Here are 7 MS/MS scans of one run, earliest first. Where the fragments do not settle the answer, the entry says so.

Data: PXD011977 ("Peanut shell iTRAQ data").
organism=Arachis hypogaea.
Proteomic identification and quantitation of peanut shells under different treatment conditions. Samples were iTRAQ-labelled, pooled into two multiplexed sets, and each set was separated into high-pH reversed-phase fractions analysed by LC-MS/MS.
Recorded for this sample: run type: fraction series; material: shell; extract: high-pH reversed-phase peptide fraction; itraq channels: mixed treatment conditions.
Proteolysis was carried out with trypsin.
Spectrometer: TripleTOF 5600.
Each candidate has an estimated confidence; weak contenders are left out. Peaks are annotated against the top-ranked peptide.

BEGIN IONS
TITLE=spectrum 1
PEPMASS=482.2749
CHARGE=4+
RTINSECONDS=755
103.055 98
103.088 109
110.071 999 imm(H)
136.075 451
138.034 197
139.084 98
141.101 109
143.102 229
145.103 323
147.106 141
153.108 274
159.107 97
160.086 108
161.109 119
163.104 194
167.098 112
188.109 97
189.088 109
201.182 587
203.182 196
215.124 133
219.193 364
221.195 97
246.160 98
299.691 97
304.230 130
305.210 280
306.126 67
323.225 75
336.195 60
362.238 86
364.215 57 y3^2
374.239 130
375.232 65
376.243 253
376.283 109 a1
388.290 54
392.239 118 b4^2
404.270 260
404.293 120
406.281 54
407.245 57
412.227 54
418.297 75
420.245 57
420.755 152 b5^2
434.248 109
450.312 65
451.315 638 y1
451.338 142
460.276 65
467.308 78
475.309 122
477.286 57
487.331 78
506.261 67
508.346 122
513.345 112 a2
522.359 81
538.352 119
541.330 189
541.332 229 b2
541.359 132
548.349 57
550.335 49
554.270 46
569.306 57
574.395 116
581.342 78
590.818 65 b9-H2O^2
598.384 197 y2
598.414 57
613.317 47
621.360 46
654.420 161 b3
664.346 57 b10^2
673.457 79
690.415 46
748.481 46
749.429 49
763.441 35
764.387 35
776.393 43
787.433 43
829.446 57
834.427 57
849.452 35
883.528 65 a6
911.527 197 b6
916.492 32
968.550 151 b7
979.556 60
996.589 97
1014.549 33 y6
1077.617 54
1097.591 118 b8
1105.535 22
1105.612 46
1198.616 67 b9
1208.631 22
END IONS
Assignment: [+304.2054]-VHIEGAGETEFK[+304.2054] with an M+1 precursor 0.99
Explained intensity: 28%

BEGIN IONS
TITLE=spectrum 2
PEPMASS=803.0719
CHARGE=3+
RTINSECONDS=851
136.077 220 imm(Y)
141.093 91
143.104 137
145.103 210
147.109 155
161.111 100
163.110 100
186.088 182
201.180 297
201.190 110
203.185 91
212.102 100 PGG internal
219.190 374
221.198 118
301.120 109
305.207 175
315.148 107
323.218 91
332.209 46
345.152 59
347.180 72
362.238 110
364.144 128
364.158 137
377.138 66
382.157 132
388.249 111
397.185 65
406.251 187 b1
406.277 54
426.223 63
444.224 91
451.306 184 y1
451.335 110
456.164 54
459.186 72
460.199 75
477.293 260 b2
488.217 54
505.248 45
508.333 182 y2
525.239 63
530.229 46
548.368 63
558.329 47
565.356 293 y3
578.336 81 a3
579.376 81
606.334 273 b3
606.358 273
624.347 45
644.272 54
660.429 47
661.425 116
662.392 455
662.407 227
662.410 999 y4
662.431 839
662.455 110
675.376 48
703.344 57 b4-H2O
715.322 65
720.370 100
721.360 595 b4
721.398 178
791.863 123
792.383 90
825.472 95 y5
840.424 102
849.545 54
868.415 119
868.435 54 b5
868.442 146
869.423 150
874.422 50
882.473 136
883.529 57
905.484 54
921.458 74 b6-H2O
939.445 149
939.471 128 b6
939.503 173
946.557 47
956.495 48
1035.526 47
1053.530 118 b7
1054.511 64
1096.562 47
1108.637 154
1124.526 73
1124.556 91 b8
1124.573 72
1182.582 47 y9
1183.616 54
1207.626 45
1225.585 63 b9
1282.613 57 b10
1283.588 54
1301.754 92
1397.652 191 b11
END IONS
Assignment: [+304.2054]-TAEN[+0.9840]FANATGDQGYPGGK[+304.2054] 0.99
Explained intensity: 32%
Species: Arachis hypogaea

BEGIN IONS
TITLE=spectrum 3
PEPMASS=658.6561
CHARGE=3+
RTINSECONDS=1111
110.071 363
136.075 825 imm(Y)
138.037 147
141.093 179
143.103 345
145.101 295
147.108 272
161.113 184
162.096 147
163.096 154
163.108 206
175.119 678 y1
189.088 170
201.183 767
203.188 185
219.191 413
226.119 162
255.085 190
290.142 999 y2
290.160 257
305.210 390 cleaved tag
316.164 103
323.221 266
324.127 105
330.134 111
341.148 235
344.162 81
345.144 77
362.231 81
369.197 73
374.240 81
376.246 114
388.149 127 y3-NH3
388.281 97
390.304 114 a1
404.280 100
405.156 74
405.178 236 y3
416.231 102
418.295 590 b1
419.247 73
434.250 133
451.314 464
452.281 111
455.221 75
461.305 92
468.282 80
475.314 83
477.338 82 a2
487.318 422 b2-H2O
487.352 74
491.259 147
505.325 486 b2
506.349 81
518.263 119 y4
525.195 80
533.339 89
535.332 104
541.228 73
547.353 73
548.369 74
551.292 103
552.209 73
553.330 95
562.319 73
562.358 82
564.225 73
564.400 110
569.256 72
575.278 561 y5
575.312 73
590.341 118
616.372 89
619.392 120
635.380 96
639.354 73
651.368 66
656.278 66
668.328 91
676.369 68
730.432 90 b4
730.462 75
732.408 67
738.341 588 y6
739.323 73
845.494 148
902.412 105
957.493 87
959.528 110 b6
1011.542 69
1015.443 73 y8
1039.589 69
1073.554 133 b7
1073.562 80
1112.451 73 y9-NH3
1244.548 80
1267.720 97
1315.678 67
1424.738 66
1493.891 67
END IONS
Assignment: [+304.2054]-ISPQN[+0.9840]NNYYGLN[+0.9840]DR 0.55; [+304.2054]-ISPQNN[+0.9840]NYYGLN[+0.9840]DR 0.40
Positional isomers that this scan does not fully resolve.
Species: Arachis hypogaea

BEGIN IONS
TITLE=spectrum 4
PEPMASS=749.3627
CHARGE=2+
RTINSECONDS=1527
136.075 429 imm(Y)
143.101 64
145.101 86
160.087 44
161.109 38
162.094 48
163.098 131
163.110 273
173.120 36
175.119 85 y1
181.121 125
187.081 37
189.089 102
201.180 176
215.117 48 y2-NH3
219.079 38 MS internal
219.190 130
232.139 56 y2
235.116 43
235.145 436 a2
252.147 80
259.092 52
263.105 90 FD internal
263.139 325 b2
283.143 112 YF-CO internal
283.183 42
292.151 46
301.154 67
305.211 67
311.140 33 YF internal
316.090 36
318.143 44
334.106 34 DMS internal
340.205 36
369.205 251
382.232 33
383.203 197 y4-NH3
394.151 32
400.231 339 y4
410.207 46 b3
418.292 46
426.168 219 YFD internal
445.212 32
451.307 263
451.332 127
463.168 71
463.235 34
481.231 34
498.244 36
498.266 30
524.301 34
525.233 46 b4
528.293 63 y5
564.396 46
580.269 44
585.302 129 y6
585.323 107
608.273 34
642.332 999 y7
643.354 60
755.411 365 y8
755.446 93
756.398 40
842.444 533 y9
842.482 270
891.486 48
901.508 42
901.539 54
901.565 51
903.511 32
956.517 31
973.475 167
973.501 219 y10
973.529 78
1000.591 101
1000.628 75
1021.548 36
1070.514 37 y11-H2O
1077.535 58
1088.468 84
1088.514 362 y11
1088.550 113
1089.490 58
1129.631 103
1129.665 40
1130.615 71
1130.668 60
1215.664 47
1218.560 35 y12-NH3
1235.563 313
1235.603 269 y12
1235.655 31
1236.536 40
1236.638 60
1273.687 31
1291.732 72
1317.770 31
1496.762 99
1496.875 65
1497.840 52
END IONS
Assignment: VYFDMSIGGQPAGR 0.99
Explained intensity: 49%

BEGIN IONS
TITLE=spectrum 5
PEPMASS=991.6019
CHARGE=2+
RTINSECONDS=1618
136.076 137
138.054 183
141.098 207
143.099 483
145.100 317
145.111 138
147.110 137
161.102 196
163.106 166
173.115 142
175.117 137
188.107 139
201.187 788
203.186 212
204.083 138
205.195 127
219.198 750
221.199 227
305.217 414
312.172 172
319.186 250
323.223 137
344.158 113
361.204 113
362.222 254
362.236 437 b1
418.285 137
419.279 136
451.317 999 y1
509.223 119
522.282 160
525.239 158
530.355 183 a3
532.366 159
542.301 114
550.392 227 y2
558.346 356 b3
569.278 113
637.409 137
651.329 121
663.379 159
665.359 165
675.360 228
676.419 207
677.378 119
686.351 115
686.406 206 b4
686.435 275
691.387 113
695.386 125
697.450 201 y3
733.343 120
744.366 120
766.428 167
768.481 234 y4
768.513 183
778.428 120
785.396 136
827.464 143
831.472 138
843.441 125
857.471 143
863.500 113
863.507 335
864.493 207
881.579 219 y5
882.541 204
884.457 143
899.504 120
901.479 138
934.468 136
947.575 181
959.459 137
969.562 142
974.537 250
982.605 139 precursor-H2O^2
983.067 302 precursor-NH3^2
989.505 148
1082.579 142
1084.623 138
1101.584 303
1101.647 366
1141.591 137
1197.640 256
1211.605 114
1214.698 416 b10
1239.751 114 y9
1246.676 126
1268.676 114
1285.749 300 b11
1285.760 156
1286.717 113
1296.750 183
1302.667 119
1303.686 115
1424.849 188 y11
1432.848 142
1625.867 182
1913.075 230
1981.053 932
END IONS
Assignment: [+304.2054]-GPVQGGTTVIAFVK[+304.2054] 0.99
Explained intensity: 22%

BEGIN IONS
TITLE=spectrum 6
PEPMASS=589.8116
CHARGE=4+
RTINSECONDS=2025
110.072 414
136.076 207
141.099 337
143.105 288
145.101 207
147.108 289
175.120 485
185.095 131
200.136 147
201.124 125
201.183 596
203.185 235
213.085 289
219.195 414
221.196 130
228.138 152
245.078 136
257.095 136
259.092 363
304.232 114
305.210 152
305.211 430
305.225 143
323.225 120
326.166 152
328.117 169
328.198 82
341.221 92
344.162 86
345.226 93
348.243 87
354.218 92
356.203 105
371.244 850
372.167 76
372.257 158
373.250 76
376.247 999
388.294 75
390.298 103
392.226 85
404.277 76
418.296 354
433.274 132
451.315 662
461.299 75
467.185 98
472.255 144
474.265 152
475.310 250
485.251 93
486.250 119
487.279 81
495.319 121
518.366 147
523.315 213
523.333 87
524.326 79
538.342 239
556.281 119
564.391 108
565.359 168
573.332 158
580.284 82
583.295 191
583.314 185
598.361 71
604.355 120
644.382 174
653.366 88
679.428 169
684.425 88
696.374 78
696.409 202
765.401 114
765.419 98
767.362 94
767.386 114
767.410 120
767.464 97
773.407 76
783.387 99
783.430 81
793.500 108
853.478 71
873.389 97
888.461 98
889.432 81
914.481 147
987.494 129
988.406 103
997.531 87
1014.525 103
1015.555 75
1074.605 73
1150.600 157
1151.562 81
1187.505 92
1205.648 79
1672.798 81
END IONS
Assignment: unknown

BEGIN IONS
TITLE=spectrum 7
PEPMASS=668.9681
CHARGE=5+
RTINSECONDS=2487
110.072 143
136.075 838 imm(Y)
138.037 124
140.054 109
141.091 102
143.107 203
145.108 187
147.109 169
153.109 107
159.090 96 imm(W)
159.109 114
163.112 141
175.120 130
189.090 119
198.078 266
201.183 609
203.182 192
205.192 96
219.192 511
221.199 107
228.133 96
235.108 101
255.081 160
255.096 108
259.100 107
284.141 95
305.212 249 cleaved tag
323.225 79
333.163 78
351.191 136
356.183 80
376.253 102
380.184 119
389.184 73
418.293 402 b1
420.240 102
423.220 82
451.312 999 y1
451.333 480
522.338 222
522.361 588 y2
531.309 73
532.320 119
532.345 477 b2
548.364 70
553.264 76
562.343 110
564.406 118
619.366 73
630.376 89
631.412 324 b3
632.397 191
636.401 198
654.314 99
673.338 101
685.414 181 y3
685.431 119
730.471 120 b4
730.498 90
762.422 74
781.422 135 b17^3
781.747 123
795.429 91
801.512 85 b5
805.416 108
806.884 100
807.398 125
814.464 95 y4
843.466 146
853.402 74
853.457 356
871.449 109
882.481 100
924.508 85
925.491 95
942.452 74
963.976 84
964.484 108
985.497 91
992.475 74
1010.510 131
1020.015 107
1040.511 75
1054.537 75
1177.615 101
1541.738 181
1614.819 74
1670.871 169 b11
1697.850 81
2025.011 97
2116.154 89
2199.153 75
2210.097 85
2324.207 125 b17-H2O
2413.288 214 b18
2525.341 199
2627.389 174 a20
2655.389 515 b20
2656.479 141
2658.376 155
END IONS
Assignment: [+304.2054]-LNVVAPWREWDITGREDAIEYAK[+304.2054] with an M+1 precursor 0.99
Explained intensity: 35%